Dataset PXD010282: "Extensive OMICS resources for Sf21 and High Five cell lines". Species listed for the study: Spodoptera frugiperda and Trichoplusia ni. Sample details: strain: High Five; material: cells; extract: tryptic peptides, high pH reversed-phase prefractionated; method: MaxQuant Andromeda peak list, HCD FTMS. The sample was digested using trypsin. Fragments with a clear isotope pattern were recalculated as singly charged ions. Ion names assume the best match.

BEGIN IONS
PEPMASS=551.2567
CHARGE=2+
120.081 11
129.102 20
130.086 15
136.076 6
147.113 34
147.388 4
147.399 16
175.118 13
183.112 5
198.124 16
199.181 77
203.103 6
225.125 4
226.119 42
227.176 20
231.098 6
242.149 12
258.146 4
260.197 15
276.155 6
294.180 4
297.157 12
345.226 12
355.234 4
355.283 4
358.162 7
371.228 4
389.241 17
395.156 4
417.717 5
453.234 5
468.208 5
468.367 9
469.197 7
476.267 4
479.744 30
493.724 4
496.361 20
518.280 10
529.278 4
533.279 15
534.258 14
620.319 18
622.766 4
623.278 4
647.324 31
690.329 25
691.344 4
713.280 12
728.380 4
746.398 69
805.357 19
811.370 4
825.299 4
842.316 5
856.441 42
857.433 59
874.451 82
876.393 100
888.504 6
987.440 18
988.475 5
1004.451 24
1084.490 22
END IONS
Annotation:
* 129.102 = y1-H2O
* 130.086 = y1-NH3
* 147.113 = y1
* 198.124 = a2
* 226.119 = b2
* 260.197 = y2
* 297.157 = b3
* 358.162 = internal DEL
* 371.228 = y3-H2O
* 389.241 = y3
* 395.156 = b4-NH3
* 493.724 = y9-H2O^2
* 690.329 = y6
* 713.280 = b7
* 805.357 = y7
* 825.299 = b8-NH3
* 842.316 = b8
* 876.393 = y8
* 1004.451 = y9
Plausible peptides:
1) PQADGEDELK 0.99
PTMs: none
Monoisotopic mass: 1100.4986 Da
Precursor mass error: +0.2 ppm
Explained intensity: 35%
Bond coverage: 7 of 9
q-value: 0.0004
Specificity: one end was not made by the enzyme
Residues whose order the peaks leave open: G5-D7